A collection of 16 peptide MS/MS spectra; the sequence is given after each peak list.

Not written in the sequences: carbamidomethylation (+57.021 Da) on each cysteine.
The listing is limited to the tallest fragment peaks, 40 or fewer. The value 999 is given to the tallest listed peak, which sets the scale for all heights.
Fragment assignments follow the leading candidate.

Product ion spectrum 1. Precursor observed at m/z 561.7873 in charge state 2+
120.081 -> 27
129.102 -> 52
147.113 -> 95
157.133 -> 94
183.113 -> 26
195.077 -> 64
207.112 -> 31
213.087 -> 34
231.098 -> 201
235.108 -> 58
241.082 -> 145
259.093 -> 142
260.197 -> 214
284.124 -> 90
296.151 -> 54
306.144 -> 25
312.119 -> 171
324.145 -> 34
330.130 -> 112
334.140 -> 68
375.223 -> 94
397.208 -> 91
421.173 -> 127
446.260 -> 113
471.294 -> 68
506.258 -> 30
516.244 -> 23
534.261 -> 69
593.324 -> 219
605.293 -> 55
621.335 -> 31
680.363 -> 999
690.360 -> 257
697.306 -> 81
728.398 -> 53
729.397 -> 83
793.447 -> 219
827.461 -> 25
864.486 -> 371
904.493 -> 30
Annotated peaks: y1 +K 147.113, y2 +I 260.197, y3 +D 375.223, y4 +A 446.260, y5 +F 593.324, y6 +S 680.363, y7 +I 793.447, y8 +A 864.486, b2 +EE 259.093, b3 +A 330.130, y1-H2O 129.102, b2-H2O 241.082, b3-H2O 312.119, a2 231.098, SF-CO internal 207.112, SF internal 235.108, SFA internal 306.144, FAD internal 334.140, SFAD internal 421.173, imm(F) 120.081
Peptide: EEAISFADIK 99%

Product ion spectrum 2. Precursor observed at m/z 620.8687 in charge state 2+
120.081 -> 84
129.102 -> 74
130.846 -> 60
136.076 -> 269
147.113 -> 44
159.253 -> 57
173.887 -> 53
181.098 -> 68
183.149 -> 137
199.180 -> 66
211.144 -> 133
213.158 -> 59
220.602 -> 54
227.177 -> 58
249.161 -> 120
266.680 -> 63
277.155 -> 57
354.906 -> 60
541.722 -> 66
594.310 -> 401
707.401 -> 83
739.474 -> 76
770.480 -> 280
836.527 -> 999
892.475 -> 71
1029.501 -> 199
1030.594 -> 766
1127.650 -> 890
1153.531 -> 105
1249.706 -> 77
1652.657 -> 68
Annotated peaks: y1 +K 147.113, y7 770.480, y9 +PY 1030.594, y10 +P 1127.650, b2 +LP 211.144, y1-H2O 129.102, a2 183.149, II-CO internal 199.180, IV internal 213.158, II internal 227.177, imm(Y) 136.076
Peptide: LPPYPIIVNSK 90%

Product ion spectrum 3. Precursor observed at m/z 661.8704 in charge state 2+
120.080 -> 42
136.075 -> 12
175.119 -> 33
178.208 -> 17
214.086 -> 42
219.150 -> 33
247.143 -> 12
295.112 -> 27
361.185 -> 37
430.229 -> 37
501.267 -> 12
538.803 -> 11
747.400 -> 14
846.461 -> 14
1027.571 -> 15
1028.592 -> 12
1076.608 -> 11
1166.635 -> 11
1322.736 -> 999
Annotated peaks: y1 +R 175.119, y9 1076.608, y9^2 538.803, b2 +FV 247.143, b3 +N 361.185, y6-NH3 747.400, y7-NH3 846.461, a2 219.150, p 1322.736, imm(F) 120.080
Peptide: FVNVVQTFGRR 90%

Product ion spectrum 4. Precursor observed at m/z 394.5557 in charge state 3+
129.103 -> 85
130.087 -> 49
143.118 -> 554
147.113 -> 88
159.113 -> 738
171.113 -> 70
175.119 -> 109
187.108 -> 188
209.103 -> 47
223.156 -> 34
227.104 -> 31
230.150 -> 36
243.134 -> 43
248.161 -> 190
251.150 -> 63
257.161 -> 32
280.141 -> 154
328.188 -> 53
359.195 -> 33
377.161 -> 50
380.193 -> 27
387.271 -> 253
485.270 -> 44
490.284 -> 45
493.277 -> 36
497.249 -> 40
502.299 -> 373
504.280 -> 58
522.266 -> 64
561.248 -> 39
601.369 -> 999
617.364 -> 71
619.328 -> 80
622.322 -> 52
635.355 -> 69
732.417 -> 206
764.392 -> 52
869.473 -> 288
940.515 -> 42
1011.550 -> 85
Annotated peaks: y1 +K 147.113, y2 +T 248.161, y4 +LE 490.284, y5 +E 619.328, y6 +L 732.417, y7 +H 869.473, y8 +A 940.515, y9 +A 1011.550, b2 +GL 171.113, y1-H2O 129.103, y1-NH3 130.087, y2-H2O 230.150, y3-H2O 359.195, a2 143.118, AAH internal 280.141, HLE internal 380.193, HLEL internal 493.277
Peptide: GLAAHLELETK 99%

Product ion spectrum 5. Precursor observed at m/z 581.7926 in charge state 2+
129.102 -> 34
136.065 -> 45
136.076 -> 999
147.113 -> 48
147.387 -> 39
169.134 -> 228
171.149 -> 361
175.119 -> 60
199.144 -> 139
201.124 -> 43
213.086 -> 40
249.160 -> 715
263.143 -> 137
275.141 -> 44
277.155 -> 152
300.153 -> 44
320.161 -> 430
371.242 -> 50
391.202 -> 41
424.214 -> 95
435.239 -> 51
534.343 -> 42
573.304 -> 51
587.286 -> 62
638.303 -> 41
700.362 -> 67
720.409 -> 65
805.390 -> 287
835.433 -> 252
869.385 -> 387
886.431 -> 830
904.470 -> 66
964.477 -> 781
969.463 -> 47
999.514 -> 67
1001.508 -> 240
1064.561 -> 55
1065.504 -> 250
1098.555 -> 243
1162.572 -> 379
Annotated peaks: y1 +K 147.113, y3 +NY 424.214, y4 +Y 587.286, y5 +L 700.362, y7 +GE 886.431, y8 +L 999.514, b2 +YL 277.155, y1-H2O 129.102, a2 249.160, p 1162.572, LGE internal 300.153, imm(Y) 136.076
Peptide: YLGELYNYK 99%

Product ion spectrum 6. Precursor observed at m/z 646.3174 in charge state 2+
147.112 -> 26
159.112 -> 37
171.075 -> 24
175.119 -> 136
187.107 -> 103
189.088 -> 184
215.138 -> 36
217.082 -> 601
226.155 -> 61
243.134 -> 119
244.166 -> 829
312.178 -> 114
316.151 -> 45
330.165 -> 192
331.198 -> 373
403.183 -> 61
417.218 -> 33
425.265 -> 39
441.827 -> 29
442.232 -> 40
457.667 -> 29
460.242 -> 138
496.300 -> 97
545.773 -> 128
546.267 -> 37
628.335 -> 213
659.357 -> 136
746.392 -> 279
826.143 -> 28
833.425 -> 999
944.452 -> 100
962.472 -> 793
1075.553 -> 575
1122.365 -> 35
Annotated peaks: y1 +R 175.119, y2 +H 312.178, y3 +L 425.265, y4 +A 496.300, y5 +Y 659.357, y6 +S 746.392, y7 +S 833.425, y7^2 417.218, y8 +E 962.472, y9 +L 1075.553, b2 +SE 217.082, b3 +L 330.165, y8-H2O 944.452, a2 189.088, EL-CO internal 215.138, EL internal 243.134
Peptide: SELESSYALHR 99%

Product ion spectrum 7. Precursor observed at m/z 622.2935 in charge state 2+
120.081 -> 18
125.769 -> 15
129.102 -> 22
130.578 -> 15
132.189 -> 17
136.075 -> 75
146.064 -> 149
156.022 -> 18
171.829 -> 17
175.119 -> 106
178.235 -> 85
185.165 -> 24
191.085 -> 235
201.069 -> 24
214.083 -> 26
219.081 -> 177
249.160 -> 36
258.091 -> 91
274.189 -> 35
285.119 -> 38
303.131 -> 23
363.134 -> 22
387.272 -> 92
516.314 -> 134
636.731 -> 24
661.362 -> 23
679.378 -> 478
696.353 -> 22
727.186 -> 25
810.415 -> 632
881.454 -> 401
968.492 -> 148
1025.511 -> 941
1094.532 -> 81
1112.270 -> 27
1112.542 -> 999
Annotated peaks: y1 +R 175.119, y2 +V 274.189, y3 +L 387.272, y4 +E 516.314, y5 +Y 679.378, y6 +M 810.415, y7 +A 881.454, y8 +S 968.492, y9 +G 1025.511, y10 +S 1112.542, b2 +MS 219.081, b4 +GS 363.134, y5-H2O 661.362, y10-H2O 1094.532, b2-H2O 201.069, b3-H2O 258.091, a2 191.085, SGSA internal 303.131, imm(Y) 136.075
Peptide: MSGSAMYELVR 99%

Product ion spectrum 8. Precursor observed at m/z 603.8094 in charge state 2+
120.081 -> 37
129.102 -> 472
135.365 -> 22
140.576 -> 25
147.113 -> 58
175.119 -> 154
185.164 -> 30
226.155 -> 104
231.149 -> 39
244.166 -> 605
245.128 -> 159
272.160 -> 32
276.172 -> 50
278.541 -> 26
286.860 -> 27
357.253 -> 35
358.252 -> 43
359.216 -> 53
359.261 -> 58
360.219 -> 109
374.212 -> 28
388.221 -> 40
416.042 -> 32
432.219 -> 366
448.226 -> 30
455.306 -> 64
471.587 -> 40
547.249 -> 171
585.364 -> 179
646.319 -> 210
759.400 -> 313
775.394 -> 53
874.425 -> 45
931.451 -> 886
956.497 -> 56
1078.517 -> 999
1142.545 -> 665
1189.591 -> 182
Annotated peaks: y1 +R 175.119, y4 +GAE 432.219, y5 +D 547.249, y6 +V 646.319, y7 +L 759.400, y8 +D 874.425, y9 +G 931.451, y10 +F 1078.517, b2 +KF 276.172, b4 +GD 448.226, b7 +LVD 775.394, imm(F) 120.081
Peptide: KFGDLVDGAER 99%

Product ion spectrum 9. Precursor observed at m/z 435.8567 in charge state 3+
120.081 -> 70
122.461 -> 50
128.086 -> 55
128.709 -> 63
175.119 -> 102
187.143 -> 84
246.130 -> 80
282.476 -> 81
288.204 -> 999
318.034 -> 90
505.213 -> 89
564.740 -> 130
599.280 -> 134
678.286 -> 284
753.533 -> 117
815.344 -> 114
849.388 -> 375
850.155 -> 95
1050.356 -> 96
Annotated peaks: y1 +R 175.119, y2 +I 288.204, y5 +CDD 678.286, y6 +H 815.344, a2 187.143
Peptide: LTEM(+15.99)HCDDIR 90%

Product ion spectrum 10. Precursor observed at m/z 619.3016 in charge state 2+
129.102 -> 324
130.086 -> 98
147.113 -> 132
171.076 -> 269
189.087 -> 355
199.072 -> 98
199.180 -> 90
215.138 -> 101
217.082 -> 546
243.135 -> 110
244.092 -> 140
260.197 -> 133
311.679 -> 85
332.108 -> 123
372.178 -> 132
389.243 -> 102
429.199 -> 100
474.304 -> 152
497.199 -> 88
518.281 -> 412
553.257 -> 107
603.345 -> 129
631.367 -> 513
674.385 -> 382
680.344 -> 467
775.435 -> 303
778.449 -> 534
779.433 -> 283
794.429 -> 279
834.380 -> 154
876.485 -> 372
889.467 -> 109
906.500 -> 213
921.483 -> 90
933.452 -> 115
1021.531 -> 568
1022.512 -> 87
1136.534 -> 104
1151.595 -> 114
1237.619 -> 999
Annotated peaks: y1 +K 147.113, y2 +I 260.197, y3 +E 389.243, y4 +E 518.281, y5 +L 631.367, y6 +F 778.449, y7 +Q 906.500, y8 +D 1021.531, y9 +D 1136.534, b2 +TD 217.082, b3 +D 332.108, y1-H2O 129.102, y1-NH3 130.086, y7-NH3 889.467, b2-H2O 199.072, a2 189.087, LE-CO internal 215.138, LE internal 243.135, DQ internal 244.092, LEE internal 372.178
Peptide: TDDQFLEEIK 99%

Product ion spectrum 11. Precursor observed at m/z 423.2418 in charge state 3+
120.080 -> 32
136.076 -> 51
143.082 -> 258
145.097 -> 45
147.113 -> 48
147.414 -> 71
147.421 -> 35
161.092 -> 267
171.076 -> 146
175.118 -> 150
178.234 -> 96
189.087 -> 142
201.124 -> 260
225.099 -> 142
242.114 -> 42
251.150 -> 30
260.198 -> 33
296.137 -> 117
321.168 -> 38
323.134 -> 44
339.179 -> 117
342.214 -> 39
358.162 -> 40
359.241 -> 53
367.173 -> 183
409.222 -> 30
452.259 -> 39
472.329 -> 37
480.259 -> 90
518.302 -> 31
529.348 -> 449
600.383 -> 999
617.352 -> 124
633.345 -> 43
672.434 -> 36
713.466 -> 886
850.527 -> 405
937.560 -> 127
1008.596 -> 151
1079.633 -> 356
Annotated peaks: y1 +R 175.118, y3 +LA 359.241, y4 +L 472.329, y5 +G 529.348, y6 +A 600.383, y7 +L 713.466, y8 +H 850.527, y9 +S 937.560, y10 +A 1008.596, y11 +A 1079.633, b2 +ST 189.087, y3-NH3 342.214, b2-H2O 171.076, b3-H2O 242.114, a2 161.092, AA internal 143.082, SH internal 225.099, HL internal 251.150, ASH internal 296.137, AASH internal 367.173, ASHL internal 409.222
Peptide: STAASHLAGLLAR 99%

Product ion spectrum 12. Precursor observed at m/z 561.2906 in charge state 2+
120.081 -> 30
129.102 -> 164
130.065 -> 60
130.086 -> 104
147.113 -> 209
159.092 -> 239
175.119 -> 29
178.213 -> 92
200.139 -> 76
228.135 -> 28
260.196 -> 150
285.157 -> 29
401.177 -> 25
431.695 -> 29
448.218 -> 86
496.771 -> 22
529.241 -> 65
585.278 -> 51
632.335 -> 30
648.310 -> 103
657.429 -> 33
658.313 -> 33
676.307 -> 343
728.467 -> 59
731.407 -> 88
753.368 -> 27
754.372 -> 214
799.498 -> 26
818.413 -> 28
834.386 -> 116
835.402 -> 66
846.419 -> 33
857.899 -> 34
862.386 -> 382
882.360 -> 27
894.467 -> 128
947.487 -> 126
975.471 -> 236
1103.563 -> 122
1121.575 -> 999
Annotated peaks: y1 +K 147.113, y2 +L 260.196, y7^2 496.771, b3 +ERD 401.177, b4 +Q 529.241, b5 +F 676.307, b6 +W 862.386, b6^2 431.695, b7 +L 975.471, y1-H2O 129.102, y1-NH3 130.086, y6-H2O 818.413, a5 648.310, a6 834.386, p 1121.575, imm(F) 120.081, imm(W) 159.092
Peptide: ERDQFWLK 98%

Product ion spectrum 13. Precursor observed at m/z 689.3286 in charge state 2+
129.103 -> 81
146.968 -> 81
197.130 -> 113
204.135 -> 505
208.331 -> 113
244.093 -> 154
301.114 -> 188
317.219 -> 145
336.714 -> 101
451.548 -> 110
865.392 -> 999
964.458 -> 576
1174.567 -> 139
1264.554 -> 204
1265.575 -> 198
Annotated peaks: y2 +GK 204.135, y3 +I 317.219, y7 865.392, y8 +V 964.458, y12 1264.554, y1-H2O 129.103, GGE internal 244.093, GGGE internal 301.114
Peptide: LGGGEVCEMQIGK 90%

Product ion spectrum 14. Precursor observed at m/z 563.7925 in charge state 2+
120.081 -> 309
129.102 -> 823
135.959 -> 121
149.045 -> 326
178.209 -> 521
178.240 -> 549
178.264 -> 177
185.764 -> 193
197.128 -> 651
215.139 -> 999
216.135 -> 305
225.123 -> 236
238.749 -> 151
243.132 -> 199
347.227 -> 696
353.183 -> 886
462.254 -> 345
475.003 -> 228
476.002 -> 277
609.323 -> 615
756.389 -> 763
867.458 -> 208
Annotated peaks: y3 +SKL 347.227, y4 +D 462.254, y5 +F 609.323, y6 +F 756.389, b2 +EL 243.132, b2-H2O 225.123, b3-H2O 353.183, a2 215.139, SK internal 216.135, imm(F) 120.081
Peptide: ELQFFDSKL 99%

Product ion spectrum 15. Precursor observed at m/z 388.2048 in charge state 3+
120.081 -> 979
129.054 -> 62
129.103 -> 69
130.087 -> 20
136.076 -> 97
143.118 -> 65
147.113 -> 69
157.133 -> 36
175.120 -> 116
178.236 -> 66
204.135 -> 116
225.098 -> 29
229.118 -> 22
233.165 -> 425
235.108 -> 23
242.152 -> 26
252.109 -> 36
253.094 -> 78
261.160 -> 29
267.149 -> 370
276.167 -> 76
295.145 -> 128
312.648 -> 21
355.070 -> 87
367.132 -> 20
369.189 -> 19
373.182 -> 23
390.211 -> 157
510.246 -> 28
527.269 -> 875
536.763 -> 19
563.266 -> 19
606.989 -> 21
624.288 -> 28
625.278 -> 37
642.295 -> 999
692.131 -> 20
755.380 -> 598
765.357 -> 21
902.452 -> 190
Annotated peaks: y1 +R 175.120, y2 +T 276.167, y3 +N 390.211, y4 +H 527.269, y5 +D 642.295, y6 +I 755.380, y7 +F 902.452, b2 +IF 261.160, y3-NH3 373.182, y4-NH3 510.246, y5-H2O 624.288, y5-H2O^2 312.648, y6-H2O^2 369.189, a2 233.165, DH-CO internal 225.098, ID internal 229.118, HN internal 252.109, DH internal 253.094, FF-CO internal 267.149, FF internal 295.145, imm(F) 120.081
Peptide: IFFIDHNTR 99%

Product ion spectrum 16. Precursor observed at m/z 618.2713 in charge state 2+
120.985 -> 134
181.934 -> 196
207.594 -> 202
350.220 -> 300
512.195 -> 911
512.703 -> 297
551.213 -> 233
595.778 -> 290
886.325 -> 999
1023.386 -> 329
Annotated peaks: y4 551.213, y7 +YGD 886.325, y8 +H 1023.386, y8^2 512.195, b3 +VLH 350.220
Peptide: VLHYGDCDEK 90%

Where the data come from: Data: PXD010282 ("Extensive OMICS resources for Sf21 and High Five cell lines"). The study's record names Spodoptera frugiperda and Trichoplusia ni. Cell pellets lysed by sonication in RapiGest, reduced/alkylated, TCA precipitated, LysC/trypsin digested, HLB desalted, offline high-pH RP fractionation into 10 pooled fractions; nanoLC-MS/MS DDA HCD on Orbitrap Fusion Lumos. For digestion, trypsin was used. Multiply charged fragments may be listed at their singly charged m/z, since the data were charge-deconvoluted.